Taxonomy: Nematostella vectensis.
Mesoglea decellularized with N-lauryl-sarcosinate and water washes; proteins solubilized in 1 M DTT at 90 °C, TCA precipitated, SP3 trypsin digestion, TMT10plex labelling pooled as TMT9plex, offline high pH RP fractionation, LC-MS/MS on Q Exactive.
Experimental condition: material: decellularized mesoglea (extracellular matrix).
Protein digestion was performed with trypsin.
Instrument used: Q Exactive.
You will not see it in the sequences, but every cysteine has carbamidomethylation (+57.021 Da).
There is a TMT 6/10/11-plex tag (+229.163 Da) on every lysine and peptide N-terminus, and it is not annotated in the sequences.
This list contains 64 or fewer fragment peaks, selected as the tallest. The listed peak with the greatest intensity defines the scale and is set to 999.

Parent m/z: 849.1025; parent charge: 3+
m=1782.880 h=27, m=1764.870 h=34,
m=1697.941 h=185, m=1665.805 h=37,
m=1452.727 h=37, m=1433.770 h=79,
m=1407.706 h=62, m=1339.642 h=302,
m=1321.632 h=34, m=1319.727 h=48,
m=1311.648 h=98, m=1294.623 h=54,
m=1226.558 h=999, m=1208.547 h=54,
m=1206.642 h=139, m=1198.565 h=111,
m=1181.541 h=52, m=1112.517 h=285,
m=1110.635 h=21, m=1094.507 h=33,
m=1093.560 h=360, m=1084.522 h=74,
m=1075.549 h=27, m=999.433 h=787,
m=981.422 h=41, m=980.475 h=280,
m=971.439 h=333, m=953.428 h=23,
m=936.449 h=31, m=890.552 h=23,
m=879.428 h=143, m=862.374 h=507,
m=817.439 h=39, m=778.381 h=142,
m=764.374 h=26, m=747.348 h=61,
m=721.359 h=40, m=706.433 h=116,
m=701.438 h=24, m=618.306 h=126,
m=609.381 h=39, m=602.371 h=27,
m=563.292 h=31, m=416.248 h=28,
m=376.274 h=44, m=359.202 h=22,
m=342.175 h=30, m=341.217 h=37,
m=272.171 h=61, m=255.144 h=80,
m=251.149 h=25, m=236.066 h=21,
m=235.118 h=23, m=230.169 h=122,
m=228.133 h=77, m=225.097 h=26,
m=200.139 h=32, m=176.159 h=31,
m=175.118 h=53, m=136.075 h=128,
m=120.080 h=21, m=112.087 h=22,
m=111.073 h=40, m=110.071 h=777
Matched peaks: b8 (1226.558), b6 (999.433), imm(H) (110.071), b5 (862.374), y11 (1093.560), a6 (971.439), b9 (1339.642), b7 (1112.517), y10 (980.475), y9 (879.428), y8 (778.381), y12 (1206.642), b3 (618.306), tag ion (230.169), a8 (1198.565), a9 (1311.648), y2-NH3 (255.144), y14 (1433.770), int(LN) (228.133), a7 (1084.522), b4 (747.348), y2 (272.171), b8-H2O (1208.547), y1 (175.118), y13 (1319.727), b6-H2O (981.422), y7 (721.359), imm(H) iso1 (111.073), int(LNL) (341.217), b10 (1452.727), b9-H2O (1321.632), b7-H2O (1094.507), int(LN-CO) (200.139), y5 (563.292), y3-NH3 (342.175), b1 (416.248), y11-H2O (1075.549), int(HL) (251.149), y3 (359.202), imm(R-NH3) (112.087), imm(F) (120.080)
Likeliest peptide: WSDEDHLNLILTTGGTGFSPR (prob. 99%)
Theoretical neutral mass: 2544.2812 Da
Bond coverage: 17 of 20
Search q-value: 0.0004
Measured neutral mass: 2544.286 Da
Stretches of unproven order: S2-D3, G15-T16, G17-F18